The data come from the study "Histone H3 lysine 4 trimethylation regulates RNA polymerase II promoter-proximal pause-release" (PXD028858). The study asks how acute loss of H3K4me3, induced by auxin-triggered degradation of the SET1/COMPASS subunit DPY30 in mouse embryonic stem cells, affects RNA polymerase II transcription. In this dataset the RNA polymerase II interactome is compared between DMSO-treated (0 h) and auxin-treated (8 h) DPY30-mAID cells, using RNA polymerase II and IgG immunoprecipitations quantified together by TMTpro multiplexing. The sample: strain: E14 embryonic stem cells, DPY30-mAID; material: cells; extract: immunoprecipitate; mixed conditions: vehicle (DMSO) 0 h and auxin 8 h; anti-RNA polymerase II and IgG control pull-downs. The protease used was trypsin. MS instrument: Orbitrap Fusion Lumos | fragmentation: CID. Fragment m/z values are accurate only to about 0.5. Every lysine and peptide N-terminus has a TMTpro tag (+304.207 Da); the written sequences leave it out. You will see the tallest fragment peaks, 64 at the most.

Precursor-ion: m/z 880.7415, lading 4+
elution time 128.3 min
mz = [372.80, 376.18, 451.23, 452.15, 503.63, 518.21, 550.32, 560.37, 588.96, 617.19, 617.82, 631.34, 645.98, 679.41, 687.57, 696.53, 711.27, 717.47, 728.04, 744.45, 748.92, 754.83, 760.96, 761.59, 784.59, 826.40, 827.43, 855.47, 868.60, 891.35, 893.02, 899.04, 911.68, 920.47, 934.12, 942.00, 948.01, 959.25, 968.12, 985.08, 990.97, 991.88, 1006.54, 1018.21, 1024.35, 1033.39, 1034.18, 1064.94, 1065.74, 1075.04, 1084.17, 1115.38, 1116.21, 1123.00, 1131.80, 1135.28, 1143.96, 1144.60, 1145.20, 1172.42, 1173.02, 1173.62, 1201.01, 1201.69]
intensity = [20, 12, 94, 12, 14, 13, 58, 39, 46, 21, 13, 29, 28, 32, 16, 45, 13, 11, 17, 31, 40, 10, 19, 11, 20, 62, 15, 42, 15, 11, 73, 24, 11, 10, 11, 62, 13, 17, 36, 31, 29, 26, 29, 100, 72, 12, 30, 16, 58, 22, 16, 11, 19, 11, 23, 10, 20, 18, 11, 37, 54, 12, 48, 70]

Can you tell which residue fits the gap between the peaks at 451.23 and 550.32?
Here the gap is 99.09, a match for valine (V) with its residue mass of 99.07.

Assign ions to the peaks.
451.23 (y1+ +K) | 550.32 (y2+ +V) | 679.41 (y3+ +E) | 826.40 (y4+ +F) | 728.04 (y10++) | 784.59 (y11++ +L) | 934.12 (y14++ +VSI) | 1064.94 (y16++ +FD) | 1143.96 (y18++ +GT) | 1173.02 (y19++ +G) | 1201.01 (y20++ +G) | 518.21 (b2+ +NV) | 631.34 (b3+ +L) | 744.45 (b4+ +I) | 1006.54 (b6+ +FD) | 920.47 (b15++) | 1084.17 (b18++ +ILT) | 911.68 (b15-H2O++) | 968.12 (b16-H2O++) | 1075.04 (b18-H2O++) | 1131.80 (b19-H2O++) | 452.15 (y1+ isotope)

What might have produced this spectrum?
1. NVLIFDLGGGTFDVSILTIEDGIFEVK, confident, 99%